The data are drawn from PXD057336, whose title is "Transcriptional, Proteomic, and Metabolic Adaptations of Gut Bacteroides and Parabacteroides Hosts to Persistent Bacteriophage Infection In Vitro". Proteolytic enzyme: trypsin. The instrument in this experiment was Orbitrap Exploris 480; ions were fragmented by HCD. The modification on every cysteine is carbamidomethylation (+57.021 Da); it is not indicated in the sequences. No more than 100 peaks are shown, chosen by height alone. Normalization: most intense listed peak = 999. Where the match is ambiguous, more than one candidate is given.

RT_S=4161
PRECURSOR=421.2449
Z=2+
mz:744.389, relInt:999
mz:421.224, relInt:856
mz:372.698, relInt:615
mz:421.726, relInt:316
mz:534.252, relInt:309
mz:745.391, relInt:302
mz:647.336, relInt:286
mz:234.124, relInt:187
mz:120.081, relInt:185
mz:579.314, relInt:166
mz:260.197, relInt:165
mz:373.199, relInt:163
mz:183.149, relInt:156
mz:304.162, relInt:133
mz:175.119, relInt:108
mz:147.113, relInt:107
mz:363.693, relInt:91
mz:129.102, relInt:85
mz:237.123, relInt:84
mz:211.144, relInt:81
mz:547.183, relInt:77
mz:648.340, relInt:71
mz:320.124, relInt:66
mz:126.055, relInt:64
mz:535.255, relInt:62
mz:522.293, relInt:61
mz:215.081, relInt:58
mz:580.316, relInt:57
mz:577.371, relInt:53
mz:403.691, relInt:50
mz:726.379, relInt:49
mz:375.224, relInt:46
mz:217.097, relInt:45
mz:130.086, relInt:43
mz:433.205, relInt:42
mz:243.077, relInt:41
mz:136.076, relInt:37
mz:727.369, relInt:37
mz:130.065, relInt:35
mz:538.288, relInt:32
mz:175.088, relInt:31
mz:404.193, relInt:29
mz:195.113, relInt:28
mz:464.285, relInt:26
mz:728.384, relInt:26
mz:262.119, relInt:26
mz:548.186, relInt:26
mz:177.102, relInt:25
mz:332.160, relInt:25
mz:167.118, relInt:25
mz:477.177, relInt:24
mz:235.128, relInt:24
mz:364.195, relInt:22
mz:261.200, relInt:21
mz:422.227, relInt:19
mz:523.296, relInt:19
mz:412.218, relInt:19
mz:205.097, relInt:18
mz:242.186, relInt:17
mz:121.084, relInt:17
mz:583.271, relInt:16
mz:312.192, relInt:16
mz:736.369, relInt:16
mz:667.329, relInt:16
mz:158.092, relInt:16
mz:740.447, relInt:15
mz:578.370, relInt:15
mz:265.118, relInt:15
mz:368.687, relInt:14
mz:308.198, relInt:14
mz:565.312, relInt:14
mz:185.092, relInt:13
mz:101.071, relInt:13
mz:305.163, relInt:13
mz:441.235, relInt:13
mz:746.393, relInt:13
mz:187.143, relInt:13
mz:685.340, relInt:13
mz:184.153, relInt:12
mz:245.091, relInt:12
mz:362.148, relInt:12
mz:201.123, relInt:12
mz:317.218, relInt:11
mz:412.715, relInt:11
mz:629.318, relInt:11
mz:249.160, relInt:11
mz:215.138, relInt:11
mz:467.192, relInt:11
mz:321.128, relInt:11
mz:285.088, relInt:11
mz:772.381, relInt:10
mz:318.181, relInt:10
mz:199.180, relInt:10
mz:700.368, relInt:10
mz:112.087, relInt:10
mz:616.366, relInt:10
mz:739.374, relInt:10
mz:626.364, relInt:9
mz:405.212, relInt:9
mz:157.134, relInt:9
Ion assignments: y1 = 147.113 | y2 = 260.197 | y3 = 317.218 | y4 = 464.285 | y5 = 577.371 | b2 = 265.118 | y1-H2O = 129.102 | y1-NH3 = 130.086 | y2-H2O = 242.186 | a2 = 237.123 | imm(F) = 120.081 | imm(Y) = 136.076 | imm(F) iso1 = 121.084 | y2 iso1 = 261.200 | y5 iso1 = 578.370
Best match: TYIFGLK [strong]
Formula: C42H64N8O10; Theoretical neutral mass: 840.4745 Da; Precursor error: +0.8 ppm; Taxon: Bacteroides intestinalis; Order not fixed by the main ion series: T1-Y2
Likely also present: NFGFDLK, 2+, precursor 420.72. Ions: b2 = 262.119 | y3 = 375.224 | y4 = 522.293 | y5 = 579.314 | y6 = 726.379